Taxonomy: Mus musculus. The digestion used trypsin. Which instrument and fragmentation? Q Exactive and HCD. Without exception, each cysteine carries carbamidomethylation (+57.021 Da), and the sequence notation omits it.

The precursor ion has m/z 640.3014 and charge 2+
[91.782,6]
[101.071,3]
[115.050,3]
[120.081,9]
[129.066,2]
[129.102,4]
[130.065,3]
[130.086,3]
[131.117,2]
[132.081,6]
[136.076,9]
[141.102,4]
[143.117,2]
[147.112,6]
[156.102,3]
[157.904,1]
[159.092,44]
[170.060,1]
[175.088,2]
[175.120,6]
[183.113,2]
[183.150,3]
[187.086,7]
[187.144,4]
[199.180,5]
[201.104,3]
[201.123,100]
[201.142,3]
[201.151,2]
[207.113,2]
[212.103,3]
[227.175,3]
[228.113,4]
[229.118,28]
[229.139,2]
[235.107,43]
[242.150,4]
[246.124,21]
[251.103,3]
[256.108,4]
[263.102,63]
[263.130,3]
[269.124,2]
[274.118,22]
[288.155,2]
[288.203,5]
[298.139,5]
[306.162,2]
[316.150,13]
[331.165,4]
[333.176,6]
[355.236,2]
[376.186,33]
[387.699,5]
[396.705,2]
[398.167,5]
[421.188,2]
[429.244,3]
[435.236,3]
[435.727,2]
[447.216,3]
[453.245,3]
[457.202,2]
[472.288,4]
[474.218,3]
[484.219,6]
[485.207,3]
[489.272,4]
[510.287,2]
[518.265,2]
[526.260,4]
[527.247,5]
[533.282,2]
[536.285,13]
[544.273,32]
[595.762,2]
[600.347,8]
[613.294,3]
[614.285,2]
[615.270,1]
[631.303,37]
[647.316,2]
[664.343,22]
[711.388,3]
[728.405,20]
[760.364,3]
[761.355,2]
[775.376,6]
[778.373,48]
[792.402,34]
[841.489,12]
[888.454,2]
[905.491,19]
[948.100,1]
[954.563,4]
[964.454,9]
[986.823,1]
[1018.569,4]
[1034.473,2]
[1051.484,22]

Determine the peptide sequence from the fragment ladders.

The 2+ precursor at m/z 640.3014 corresponds to a neutral mass of 1278.588 Da.

Take water plus a proton (19.018) as the start and read the y series from the C-terminus:
y1 147.112: +128.094 = K
y? 333.176: +186.064 = possibly W, or A + D, or E + G
y? 447.216: +114.040 = N
y? 544.273: +97.057 = P
y? 631.303: +87.030 = S
y? 778.373: +147.070 = F
y? 964.454: +186.081 = W
y? 1051.484: +87.030 = S
MH+ exceeds the last y ion by 228.11, corresponding to possibly D + L/I, or E + V, or M + P

b ions, from the N-terminus, starting at a proton (1.007):
b2 229.118: +228.111 = possibly D + L/I, or E + V, or M + P
b3 316.150: +87.032 = S

So far the sequence reads [228.111]SWFSPN[186.064]K, with masses in place of the unread parts.

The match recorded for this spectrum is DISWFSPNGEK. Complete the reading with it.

228.111: DI, 228.111 by calculation
186.064: GE, 186.064 by calculation
Calculated mass 1278.588 Da; observed 1278.588 Da.

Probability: 99%
Fragment annotation: 147.112 is y1 | 333.176 is y3 | 447.216 is y4 | 544.273 is y5 | 631.303 is y6 | 778.373 is y7 | 964.454 is y8 | 1051.484 is y9 | 229.118 is b2 | 316.150 is b3 | 129.102 is y1-H2O | 130.086 is y1-NH3 | 526.260 is y5-H2O | 527.247 is y5-NH3 | 613.294 is y6-H2O | 760.364 is y7-H2O | 474.218 is y8-NH3²⁺ | 298.139 is b3-H2O | 484.219 is b4-H2O | 201.123 is a2 | 288.155 is a3 | 207.113 is internal FS-CO | 212.103 is internal PN | 235.107 is internal FS | 246.124 is internal SW-CO | 256.108 is internal SW-H2O | 269.124 is internal PNG | 274.118 is internal SW | 398.167 is internal PNGE | 421.188 is internal SWF | 120.081 is Imm-F | 159.092 is Imm-W
Looks chimeric with: DFLLQQTM[+15.9949]LR/2 at m/z 640.84, with 175.120 is y1 | 263.102 is b2 | 288.203 is y2 | 376.186 is b3 | 435.236 is y3 | 489.272 is b4 | 536.285 is y4 | 664.343 is y5 | 792.402 is y6 | 905.491 is y7 | 1018.569 is y8